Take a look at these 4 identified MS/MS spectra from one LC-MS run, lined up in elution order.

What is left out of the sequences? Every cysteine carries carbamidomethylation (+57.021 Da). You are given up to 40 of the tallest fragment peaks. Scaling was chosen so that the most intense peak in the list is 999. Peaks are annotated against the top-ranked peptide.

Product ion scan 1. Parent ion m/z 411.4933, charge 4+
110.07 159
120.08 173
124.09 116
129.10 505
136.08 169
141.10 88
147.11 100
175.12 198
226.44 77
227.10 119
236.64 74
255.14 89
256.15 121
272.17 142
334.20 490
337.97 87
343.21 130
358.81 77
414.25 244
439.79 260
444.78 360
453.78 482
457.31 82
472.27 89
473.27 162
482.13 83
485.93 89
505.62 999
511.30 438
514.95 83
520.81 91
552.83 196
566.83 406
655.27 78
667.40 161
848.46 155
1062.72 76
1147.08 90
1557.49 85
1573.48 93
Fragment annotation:
175.12	y1 +R
272.17	y2 +P
343.21	y3 +A
414.25	y4 +A
511.30	y5 +P
256.15	y5^2
505.62	y14^3
453.78	b8^2
566.83	b10^2 +PE
255.14	y2-NH3
444.78	b8-H2O^2
227.10	int PE
Match: KRPLRAPSPEPAAPR
Conf.: 99%
Also possible: n/a
Monoisotopic mass: 1641.9427 Da | Precursor mass error: +0.8 ppm | Bond coverage: 7 of 14

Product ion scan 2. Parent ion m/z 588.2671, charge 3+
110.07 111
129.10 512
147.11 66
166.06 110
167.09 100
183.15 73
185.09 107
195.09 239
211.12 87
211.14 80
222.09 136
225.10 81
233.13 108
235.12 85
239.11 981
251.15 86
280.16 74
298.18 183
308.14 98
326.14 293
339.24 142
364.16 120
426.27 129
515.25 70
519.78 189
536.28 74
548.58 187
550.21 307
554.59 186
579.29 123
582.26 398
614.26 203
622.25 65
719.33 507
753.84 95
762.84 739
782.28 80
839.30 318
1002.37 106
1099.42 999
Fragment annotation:
147.11	y1 +K
364.16	y3 +CG
622.25	y5 +EE
782.28	y6 +C
839.30	y7 +G
1002.37	y8 +Y
1099.42	y9 +P
550.21	y9^2
614.26	y10^2 +K
719.33	y12^2 +PL
762.84	y13^2 +S
554.59	y14^3 +H
239.11	b2 +TH
326.14	b3 +S
129.10	y1-H2O
753.84	y13-H2O^2
308.14	b3-H2O
211.12	a2
582.26	precursor-H2O^3
183.15	int PL-CO
185.09	int SP
211.14	int PL
225.10	int HS
280.16	int SPL-H2O
298.18	int SPL
339.24	int PLK
426.27	int SPLK
110.07	imm(H)
Match: THSPLKPYGCEECGK
Conf.: 99%
Also possible: n/a
Monoisotopic mass: 1761.7814 Da | Precursor mass error: -1.1 ppm | Bond coverage: 11 of 14

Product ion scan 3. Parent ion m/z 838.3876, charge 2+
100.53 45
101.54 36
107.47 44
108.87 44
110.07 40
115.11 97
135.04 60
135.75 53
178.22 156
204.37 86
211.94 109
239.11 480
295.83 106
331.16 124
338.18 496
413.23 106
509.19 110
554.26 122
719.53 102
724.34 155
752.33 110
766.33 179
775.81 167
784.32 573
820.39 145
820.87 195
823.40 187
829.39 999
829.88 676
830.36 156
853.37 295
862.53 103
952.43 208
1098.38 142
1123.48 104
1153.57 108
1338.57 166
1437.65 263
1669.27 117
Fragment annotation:
338.18	y2 +YR
554.26	y4 +TD
766.33	y6 +PD
853.37	y7 +S
952.43	y8 +V
1437.65	y13
239.11	b2 +HT
724.34	b7
823.40	b8 +V
1338.57	b13
829.39	precursor-H2O^2
829.88	precursor-NH3^2
110.07	imm(H)
Match: HTSGNNLVSPDTDYR
Conf.: 90%
Also possible: n/a
Monoisotopic mass: 1674.7598 Da | Precursor mass error: +0.5 ppm | Bond coverage: 6 of 14

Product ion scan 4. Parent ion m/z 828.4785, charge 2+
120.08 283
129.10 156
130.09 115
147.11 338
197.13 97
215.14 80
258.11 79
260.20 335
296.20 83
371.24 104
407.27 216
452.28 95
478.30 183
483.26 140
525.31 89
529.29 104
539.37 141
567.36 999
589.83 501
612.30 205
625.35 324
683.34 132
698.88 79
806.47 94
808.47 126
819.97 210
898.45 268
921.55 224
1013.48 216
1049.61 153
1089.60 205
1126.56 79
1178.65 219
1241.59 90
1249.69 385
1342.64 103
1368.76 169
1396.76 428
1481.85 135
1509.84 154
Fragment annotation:
147.11	y1 +K
260.20	y2 +I
407.27	y3 +F
478.30	y4 +A
1089.60	y10
371.24	b3 +RLT
567.36	b5 +PV
808.47	b8 +PGS
921.55	b9 +L
1049.61	b10 +Q
525.31	b10^2
1178.65	b11 +E
589.83	b11^2
1249.69	b12 +A
625.35	b12^2
1396.76	b13 +F
698.88	b13^2
1509.84	b14 +I
129.10	y1-H2O
130.09	y1-NH3
1368.76	y13-H2O
1481.85	y14-H2O
452.28	b9-H2O^2
539.37	a5
819.97	precursor-NH3^2
197.13	int PV
258.11	int QE
483.26	int PGSLQ
612.30	int PGSLQE
120.08	imm(F)
Match: RLTPVPGSLQEAFIK
Conf.: 99%
Also possible: n/a
Monoisotopic mass: 1654.9406 Da | Precursor mass error: +1.1 ppm | Bond coverage: 9 of 14
Likely also present: LTVTDLDAPNSPAWR [z=2] - b2 215.14, y4 529.29, y8 898.45, y9 1013.48, y10 1126.56, y11 1241.59, y12 1342.64

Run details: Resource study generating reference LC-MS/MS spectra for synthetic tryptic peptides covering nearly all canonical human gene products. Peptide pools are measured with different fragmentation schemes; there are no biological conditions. Fragmentation type: HCD. Material: synthetic peptides.